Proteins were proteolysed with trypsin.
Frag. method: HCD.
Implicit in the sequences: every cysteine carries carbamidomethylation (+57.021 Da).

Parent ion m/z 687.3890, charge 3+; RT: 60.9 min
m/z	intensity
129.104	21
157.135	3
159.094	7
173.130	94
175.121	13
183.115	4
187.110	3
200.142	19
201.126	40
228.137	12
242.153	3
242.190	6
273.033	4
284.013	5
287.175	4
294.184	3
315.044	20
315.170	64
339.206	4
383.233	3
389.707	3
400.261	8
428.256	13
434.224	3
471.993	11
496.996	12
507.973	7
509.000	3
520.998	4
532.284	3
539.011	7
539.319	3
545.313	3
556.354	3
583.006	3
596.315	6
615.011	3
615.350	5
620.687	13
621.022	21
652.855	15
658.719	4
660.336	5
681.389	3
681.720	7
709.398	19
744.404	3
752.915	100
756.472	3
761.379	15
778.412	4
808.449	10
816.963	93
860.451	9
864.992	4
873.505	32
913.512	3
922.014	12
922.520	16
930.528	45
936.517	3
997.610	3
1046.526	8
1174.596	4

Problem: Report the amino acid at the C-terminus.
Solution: R = arginine.

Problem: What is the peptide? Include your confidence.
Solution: SLNLKSLLQWVTSRQMR - confident, 99%

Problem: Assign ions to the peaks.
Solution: {"W immonium": 159.094, "a2": 173.130, "y1": 175.121, "b2-H2O": 183.115, "int LN-CO": 200.142, "b2": 201.126, "int LN": 228.137, "int LQ": 242.153, "int LK": 242.190, "a3": 287.175, "b3": 315.170, "y6++": 389.707, "a4": 400.261, "b4": 428.256, "y3": 434.224, "y8++": 532.284, "b5-NH3": 539.319, "b5": 556.354, "y9++": 596.315, "y15+++": 620.687, "y15+++ 13C": 621.022, "y10++": 652.855, "y5-NH3": 660.336, "precursor-H2O+++": 681.389, "precursor-NH3+++": 681.720, "y11++": 709.398, "y12-NH3++": 744.404, "y12++": 752.915, "b7": 756.472, "y6-NH3": 761.379, "y6": 778.412, "y13-NH3++": 808.449, "y13++": 816.963, "y7-NH3": 860.451, "y14-NH3++": 864.992, "y14++": 873.505, "y15-NH3++": 922.014, "y15-NH3++ 13C": 922.520, "y15++": 930.528, "b9": 997.610, "y8-NH3": 1046.526, "y9-NH3": 1174.596}